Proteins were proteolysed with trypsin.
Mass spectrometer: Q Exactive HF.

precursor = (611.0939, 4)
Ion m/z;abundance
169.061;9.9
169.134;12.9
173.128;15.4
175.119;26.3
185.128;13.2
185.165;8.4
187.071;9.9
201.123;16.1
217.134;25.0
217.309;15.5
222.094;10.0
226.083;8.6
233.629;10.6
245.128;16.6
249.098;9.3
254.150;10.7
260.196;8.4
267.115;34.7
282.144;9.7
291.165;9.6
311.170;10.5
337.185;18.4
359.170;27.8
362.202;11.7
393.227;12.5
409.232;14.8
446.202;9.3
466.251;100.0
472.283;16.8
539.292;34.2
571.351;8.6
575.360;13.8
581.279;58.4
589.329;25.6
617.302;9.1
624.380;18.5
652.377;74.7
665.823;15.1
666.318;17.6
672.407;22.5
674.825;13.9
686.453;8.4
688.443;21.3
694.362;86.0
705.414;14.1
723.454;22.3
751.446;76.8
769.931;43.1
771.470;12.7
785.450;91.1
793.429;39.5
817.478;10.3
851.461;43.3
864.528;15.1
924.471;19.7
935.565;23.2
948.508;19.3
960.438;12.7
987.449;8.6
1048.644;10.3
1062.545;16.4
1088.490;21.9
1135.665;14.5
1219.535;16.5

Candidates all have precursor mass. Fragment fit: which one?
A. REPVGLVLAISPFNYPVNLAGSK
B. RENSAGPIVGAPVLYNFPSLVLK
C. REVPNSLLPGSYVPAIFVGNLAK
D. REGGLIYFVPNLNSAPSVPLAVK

Best fit: A
The counts of b and y ions that match are 14 for A, 1 for B, 0 for C and 0 for D.

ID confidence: 0.99
Fragment annotation: 466.25: y9-NH3++; 785.45: y8; 751.45: b7; 652.38: b6; 539.29: b5; 359.17: internal PFN; 589.33: y6; 935.57: b9; 948.51: y9; 624.38: a6; 1062.55: y10; 864.53: b8; 1135.67: b11; 393.23: y8++; 362.20: y4; 254.15: internal PVG; 311.17: internal PVN; 1048.64: b10; 291.17: y3; 446.20: internal SPFN
Looks chimeric with: EGLMTTIHAYTGDQMVLDGPHR [z=4] - 175.12: y1; 187.07: b2; 409.23: y3; 581.28: y5; 694.36: y6; 793.43: y7; 924.47: y8